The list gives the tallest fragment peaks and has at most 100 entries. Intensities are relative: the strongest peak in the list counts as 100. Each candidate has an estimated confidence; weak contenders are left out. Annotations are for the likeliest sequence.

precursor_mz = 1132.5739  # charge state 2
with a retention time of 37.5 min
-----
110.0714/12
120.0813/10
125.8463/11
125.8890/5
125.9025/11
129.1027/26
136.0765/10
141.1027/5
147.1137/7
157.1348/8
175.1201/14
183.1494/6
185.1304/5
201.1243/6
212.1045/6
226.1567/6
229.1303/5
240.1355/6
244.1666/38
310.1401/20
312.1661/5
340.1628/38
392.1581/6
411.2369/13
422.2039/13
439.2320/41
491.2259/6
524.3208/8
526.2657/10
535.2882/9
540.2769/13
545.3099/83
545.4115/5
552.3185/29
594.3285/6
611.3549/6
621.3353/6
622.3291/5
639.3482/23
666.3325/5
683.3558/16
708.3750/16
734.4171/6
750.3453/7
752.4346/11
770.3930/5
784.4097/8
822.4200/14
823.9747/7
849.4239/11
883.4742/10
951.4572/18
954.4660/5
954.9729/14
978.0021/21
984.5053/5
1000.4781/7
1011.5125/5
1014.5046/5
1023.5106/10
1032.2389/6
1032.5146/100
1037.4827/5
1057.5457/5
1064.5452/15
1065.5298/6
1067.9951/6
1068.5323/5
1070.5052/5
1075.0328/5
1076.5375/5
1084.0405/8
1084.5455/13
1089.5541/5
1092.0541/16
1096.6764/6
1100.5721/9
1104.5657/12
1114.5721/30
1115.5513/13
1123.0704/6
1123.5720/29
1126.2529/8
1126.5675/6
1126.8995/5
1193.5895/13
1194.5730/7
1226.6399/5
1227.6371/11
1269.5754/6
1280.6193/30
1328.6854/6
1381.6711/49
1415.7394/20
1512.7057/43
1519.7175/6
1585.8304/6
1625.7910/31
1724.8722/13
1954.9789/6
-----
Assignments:
y1: 147.1137
y2: 244.1666
y5: 545.3099
y6: 708.3750
y7: 822.4200
y8: 951.4572
y9: 1064.5452
y10: 1193.5895
y11: 1280.6193
y12: 1381.6711
y13: 1512.7057
y14: 1625.7910
y15: 1724.8722
y19(2+): 1032.5146
b2: 201.1243
b6: 540.2769
b7: 639.3482
b8: 752.4346
b9: 883.4742
y1-H2O: 129.1027
y2-H2O: 226.1567
y19-H2O(2+): 1023.5106
b7-H2O: 621.3353
b8-H2O: 734.4171
a7: 611.3549
parent-H2O(2+): 1123.5720
int. PGG: 212.1045
int. PGGQ: 340.1628
int. PGGQV: 439.2320
int. PGGQVL: 552.3185
Imm-F: 120.0813
Imm-Y: 136.0765
Peptide: LSPGGQVLMTSEIENYPGFPK
Reliability: very strong, 99%
Explained intensity: 57%
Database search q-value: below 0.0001
Protein match: Thioredoxin-disulfide reductase (trxB-2, Q72B02)

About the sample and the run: The study covers Nitratidesulfovibrio vulgaris str. Hildenborough and Methanococcus maripaludis S2. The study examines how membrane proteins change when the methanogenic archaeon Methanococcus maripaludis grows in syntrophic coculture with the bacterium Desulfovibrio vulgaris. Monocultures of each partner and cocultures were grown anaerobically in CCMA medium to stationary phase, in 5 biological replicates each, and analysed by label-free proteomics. The sample: material: whole cells; medium: CCMA medium, anaerobic, 37 °C; time: stationary phase. Digestion: trypsin. The instrument in this experiment was Orbitrap Exploris 480; ions were fragmented by HCD.